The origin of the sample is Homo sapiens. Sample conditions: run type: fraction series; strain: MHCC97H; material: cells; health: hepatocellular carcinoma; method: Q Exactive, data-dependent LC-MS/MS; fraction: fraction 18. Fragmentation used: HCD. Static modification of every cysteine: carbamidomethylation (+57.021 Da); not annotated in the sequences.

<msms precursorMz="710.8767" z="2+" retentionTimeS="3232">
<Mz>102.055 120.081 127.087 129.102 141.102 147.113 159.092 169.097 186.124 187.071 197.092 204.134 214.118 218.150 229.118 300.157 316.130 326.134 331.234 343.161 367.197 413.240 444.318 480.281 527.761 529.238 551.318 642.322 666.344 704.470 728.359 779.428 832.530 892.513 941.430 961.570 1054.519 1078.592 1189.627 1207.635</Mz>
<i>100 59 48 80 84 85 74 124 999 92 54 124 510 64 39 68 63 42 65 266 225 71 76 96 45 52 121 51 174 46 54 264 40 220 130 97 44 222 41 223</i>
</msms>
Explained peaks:
y1 +K 147.113
y2 +G 204.134
y3 +Y 367.197
y4 +L 480.281
y5 +A 551.318
y6 +D 666.344
y7 +L 779.428
y8 +L 892.513
y9 +W 1078.592
y10 +E 1207.635
b2 +NV 214.118
b3 +E 343.161
b4 +W 529.238
b5 +L 642.322
y1-H2O 129.102
y10-H2O 1189.627
b2-NH3 197.092
b3-NH3 326.134
a2 186.124
internal DA 187.071
internal VE 229.118
internal LDA 300.157
internal EW 316.130
internal LLDA 413.240
E immonium 102.055
W immonium 159.092
Match: NVEWLLDALYGK - 0.99
Modifications: none; Protein match: Apoptosis-associated speck-like protein containing a CARD (PYCARD, Q9ULZ3); Protein's organism: Homo sapiens; Order not shown by the fragments: N1-V2